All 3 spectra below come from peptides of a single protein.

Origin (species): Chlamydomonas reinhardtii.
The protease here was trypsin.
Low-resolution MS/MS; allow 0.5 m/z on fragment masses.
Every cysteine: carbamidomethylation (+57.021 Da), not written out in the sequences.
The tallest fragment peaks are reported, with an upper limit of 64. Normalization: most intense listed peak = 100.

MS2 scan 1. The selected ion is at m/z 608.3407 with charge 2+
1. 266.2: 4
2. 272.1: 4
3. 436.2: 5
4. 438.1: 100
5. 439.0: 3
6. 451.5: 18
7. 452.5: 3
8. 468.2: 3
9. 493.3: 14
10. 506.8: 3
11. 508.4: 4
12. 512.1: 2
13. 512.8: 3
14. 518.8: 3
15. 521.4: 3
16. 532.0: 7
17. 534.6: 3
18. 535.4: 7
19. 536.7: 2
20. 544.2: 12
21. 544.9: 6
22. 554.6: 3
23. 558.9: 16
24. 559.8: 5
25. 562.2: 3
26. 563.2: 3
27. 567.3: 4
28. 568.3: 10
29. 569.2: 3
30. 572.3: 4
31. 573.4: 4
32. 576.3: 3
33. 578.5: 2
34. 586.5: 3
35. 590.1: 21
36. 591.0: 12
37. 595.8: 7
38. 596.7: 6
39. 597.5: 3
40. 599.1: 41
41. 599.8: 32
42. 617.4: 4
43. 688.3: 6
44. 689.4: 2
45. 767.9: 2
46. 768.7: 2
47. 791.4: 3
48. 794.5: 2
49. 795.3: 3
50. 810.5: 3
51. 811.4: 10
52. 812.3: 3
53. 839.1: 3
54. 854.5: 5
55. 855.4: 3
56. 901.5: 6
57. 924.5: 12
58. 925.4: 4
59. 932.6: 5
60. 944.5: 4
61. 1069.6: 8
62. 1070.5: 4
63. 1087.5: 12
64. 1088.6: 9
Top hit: KYLEDVIAHK (confidence 99%)
Interpreted peaks: 266.2 [y2-H2O], 468.2 [y4], 544.2 [y9++], 567.3 [y5], 599.1 [precursor-H2O++], 794.5 [y7-NH3], 811.4 [y7], 812.3 [y7 iso1], 924.5 [y8], 925.4 [y8 iso1], 932.6 [b8], 1069.6 [b9], 1087.5 [y9], 1088.6 [y9 iso1]

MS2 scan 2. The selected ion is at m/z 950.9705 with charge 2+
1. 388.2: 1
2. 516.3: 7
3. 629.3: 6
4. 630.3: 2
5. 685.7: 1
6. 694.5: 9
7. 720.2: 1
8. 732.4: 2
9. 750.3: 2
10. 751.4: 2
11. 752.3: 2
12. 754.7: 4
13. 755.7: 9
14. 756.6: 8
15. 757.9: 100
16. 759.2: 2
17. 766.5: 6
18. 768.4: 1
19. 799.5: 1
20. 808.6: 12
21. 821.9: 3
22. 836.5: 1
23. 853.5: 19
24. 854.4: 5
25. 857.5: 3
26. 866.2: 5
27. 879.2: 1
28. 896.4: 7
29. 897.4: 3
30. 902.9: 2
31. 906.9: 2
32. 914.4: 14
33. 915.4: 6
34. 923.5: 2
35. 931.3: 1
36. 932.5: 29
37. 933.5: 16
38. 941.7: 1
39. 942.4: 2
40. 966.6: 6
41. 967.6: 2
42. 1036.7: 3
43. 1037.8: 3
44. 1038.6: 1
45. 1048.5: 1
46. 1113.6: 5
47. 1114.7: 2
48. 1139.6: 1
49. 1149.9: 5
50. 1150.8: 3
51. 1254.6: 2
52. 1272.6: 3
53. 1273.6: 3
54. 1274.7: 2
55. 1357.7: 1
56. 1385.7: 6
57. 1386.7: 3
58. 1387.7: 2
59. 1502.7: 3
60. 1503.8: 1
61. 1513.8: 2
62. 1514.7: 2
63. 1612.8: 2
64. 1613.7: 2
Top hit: GLDIDNCFISHIQVNR (confidence 99%)
Interpreted peaks: 388.2 [y3], 516.3 [y4], 629.3 [y5], 630.3 [y5 iso1], 694.5 [y11++], 766.5 [y6], 808.6 [y13++], 853.5 [y7], 854.4 [y7 iso1], 866.2 [y14++], 966.6 [y8], 967.6 [y8 iso1], 1048.5 [b9], 1113.6 [y9], 1114.7 [y9 iso1], 1254.6 [b11-H2O], 1272.6 [b11], 1273.6 [y10], 1274.7 [y10 iso1], 1385.7 [b12], 1386.7 [b12 iso1], 1502.7 [y12], 1503.8 [y12 iso1], 1513.8 [b13], 1514.7 [b13 iso1], 1612.8 [b14], 1613.7 [b14 iso1]

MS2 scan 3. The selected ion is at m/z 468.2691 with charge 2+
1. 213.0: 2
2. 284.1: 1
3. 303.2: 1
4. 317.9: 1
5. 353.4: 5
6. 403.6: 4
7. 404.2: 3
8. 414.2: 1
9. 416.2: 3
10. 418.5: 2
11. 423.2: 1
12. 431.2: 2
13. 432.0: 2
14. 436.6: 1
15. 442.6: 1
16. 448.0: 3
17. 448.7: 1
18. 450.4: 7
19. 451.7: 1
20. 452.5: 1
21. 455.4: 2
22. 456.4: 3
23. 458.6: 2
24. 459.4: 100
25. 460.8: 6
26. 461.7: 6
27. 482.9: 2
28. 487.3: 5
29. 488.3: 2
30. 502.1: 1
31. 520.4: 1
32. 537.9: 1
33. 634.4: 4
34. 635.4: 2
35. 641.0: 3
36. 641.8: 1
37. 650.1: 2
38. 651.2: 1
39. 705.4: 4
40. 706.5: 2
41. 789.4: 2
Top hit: ETAFALRK (confidence 99%)
Interpreted peaks: 213.0 [b2-H2O], 353.4 [y6++], 416.2 [y3], 459.4 [precursor-H2O++], 487.3 [y4], 488.3 [y4 iso1], 634.4 [y5], 705.4 [y6], 706.5 [y6 iso1], 789.4 [b7]

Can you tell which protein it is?
Uncharacterized protein (CHLRE_13g568900v5, A8HS59).

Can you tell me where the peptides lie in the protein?
ETAFALRK (31-38), KYLEDVIAHK (46-55), GLDIDNCFISHIQVNR (108-123).

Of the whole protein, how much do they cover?
Of 186 residues, they cover 34 (18%).